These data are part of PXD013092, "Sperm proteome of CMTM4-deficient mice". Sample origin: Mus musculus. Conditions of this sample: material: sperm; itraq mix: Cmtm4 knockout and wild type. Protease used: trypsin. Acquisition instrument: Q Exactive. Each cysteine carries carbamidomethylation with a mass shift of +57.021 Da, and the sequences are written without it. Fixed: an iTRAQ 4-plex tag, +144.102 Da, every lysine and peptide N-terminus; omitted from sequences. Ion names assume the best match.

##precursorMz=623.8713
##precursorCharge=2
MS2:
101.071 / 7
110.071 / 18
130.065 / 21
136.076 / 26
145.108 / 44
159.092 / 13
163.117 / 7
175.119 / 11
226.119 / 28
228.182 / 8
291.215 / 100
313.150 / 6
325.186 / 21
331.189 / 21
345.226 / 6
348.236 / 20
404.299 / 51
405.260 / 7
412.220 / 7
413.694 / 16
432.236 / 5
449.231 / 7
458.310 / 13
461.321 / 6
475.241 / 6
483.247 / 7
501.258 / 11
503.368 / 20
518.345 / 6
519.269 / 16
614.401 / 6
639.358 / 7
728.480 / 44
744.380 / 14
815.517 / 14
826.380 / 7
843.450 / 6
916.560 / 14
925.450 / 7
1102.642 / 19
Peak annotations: 291.22 -> y1, 404.30 -> y2, 503.37 -> y3, 728.48 -> y5, 815.52 -> y6, 916.56 -> y7, 331.19 -> b1, 432.24 -> b2, 519.27 -> b3, 744.38 -> b5, 843.45 -> b6, 614.40 -> y4-NH3, 501.26 -> b3-H2O, 226.12 -> internal PQ, 313.15 -> internal SPQ, 325.19 -> internal PQV, 412.22 -> internal SPQV, 101.07 -> Imm-Q, 159.09 -> Imm-W, 145.11 -> cleaved tag
Possible sequences:
- WTSPQVIK | firm, 99%
Mods: only the fixed ones
Formula: C53[13C]6H95N13[15N]2O14
Precursor mass error: -3.6 ppm
Cleavages seen: 6 of 7
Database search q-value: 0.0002
Source protein: Delta-1-pyrroline-5-carboxylate dehydrogenase, mitochondrial (Aldh4a1, Q8CHT0)
Taxon: Mus musculus
Measured neutral mass: 1245.728 Da
Residues the ladder does not order: P4-Q5